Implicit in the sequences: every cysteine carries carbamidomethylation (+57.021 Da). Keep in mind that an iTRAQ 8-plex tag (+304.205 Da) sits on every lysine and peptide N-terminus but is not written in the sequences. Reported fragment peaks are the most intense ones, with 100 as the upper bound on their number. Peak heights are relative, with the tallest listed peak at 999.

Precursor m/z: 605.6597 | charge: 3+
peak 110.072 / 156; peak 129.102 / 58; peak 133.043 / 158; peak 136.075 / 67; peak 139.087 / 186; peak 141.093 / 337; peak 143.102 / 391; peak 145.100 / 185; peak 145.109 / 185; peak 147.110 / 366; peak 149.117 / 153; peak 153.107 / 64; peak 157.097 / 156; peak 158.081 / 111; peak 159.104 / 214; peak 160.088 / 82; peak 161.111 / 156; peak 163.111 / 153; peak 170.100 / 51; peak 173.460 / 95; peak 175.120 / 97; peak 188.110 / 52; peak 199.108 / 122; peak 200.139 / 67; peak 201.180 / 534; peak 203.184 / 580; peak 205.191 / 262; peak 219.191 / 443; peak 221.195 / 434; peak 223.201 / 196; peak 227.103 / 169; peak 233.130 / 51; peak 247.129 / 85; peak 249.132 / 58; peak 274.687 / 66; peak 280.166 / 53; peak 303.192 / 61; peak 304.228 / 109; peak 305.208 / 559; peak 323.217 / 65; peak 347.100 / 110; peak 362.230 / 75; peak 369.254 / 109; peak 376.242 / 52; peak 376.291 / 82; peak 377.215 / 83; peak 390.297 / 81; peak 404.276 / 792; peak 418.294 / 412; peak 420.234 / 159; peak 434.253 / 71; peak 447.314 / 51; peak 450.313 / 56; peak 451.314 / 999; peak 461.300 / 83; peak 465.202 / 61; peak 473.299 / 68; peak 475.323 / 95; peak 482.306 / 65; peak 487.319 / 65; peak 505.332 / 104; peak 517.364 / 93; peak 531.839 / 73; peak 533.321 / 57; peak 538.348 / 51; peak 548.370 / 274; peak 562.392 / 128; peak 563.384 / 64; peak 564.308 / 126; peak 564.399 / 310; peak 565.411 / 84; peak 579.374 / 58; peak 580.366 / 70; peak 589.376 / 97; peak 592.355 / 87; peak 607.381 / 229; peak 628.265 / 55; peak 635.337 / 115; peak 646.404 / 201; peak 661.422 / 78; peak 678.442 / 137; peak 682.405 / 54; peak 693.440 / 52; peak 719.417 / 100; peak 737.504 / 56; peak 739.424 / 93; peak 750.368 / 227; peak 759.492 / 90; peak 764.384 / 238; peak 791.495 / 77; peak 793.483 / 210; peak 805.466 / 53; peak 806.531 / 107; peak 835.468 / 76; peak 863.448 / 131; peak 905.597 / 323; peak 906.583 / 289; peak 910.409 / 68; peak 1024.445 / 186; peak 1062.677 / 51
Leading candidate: VCADCNLNLK
Probability correct: 99%
Elemental formula: C62[13C]14H131N21[15N]2O23S2 | Precursor mass error: -3.7 ppm | Intensity explained: 21% | Bonds covered: 9 of 9 | Residues whose order the peaks leave open: none
Marked peaks:
- y1+, 451.31
- y2+, 564.40
- y3+, 678.44
- b1+, 404.28
- b2+, 564.31
- b3+, 635.34
- b4+, 750.37
- b5+, 910.41
- b6+, 1024.45
- y3-NH3+, 661.42
- a1+, 376.29
- immonium C(cam), 133.04

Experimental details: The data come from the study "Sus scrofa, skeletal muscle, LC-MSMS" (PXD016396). The sample material stems from Sus scrofa domesticus. Recorded for this sample: run type: fraction series; strain: Duroc x Landrace x Large White crossbred; material: longissimus dorsi skeletal muscle; multiplexed diets: control (1.31% lysine), lysine deficiency (0.83% lysine), lysine rescue, pooled reference; fraction: 14. Proteins were proteolysed with trypsin. Acquired on Orbitrap Fusion with HCD.